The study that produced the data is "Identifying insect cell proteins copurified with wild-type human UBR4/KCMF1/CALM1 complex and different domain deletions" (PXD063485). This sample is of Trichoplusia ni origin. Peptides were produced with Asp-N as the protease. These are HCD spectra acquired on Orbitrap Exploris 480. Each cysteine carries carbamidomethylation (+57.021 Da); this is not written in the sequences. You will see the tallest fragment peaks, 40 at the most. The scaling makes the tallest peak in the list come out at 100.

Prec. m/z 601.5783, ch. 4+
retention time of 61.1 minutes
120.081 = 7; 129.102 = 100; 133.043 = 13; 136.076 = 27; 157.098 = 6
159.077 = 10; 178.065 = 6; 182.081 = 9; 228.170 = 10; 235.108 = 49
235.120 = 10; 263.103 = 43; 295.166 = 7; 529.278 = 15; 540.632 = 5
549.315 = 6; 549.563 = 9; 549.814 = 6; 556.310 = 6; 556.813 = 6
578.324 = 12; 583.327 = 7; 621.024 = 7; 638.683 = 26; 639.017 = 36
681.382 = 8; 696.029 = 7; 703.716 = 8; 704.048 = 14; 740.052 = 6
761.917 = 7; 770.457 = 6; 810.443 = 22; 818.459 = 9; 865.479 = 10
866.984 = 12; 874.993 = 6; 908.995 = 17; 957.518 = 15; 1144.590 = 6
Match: DFVKPSGGNNRGLYKLKPHLY (prob. 90%)
Calculated mass: 2402.2859 Da
Explained intensity: 54%
Taxon: Trichoplusia ni
Neutral mass: 2402.284 Da
Residues the ladder does not order: D1-F2, G7-K15, L16-K17, P18-H19
Peak identities: 120.081 [imm(F)], 136.076 [imm(Y)], 182.081 [y1], 228.170 [int VK], 235.108 [a2], 235.120 [int PH], 263.103 [b2], 295.166 [y2], 529.278 [y4], 638.683 [y17 3+], 639.017 [y17 3+ M+1], 681.382 [y18 3+], 703.716 [b19 3+], 704.048 [b19 3+ M+1], 770.457 [y6], 865.479 [y15 2+], 908.995 [y16 2+], 957.518 [y17 2+]